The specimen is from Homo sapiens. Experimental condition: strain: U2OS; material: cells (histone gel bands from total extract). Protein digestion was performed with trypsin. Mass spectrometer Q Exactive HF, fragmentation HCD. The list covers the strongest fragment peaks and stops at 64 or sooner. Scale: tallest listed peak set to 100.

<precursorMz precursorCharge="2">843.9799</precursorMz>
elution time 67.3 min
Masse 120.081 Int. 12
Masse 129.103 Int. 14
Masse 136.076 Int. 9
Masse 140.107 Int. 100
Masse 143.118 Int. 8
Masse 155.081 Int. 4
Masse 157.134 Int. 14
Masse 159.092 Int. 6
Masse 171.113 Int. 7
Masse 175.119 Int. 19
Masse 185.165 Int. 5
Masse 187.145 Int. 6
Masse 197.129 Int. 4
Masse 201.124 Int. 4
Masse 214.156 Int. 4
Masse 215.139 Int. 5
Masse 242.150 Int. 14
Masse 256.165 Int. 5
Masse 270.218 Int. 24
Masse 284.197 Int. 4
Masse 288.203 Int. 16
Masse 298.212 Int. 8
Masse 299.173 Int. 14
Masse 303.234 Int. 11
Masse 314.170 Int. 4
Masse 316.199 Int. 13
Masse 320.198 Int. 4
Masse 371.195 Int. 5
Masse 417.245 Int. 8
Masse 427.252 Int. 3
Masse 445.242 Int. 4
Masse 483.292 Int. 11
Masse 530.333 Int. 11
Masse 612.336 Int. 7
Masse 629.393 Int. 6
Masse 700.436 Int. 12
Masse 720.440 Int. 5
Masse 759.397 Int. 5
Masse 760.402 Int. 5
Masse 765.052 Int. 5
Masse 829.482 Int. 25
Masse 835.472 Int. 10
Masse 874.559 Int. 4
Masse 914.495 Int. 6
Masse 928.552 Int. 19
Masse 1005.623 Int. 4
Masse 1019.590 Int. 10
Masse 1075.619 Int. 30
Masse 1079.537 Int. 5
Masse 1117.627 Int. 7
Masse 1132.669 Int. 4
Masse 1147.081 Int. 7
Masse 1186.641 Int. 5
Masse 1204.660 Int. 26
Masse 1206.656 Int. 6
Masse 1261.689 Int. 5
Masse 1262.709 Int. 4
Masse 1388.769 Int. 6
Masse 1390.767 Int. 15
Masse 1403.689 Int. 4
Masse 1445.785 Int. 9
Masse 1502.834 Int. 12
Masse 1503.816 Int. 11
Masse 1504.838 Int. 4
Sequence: K[Propionyl]GGK[Propionyl]EFVEAVLELR
How sure: probable
Not ruled out: none in contention
PTMs: propionylation on K1 and propionylation on K4
Precursor mass error: +5.9 ppm
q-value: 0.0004
Protein: Core histone macro-H2A.1 (MACROH2A1, O75367)
Location: 233-246
Taxon: Homo sapiens
Measured neutral mass: 1685.945 Da
Matched peaks: 120.08 (immonium F), 143.12 (internal AV-CO), 157.13 (a1), 171.11 (internal AV), 175.12 (y1), 214.16 (a2), 242.15 (b2), 284.20 (internal AVL), 288.20 (y2), 299.17 (b3), 314.17 (internal K[Propionyl]E), 371.20 (internal GK[Propionyl]E), 417.25 (y3), 483.29 (b4), 530.33 (y4), 612.34 (b5), 629.39 (y5), 700.44 (y6), 759.40 (b6), 829.48 (y7), 835.47 (precursor-NH3^2), 928.55 (y8), 1075.62 (y9), 1186.64 (y10-H2O), 1204.66 (y10), 1388.77 (y11), 1445.79 (y12), 1502.83 (y13)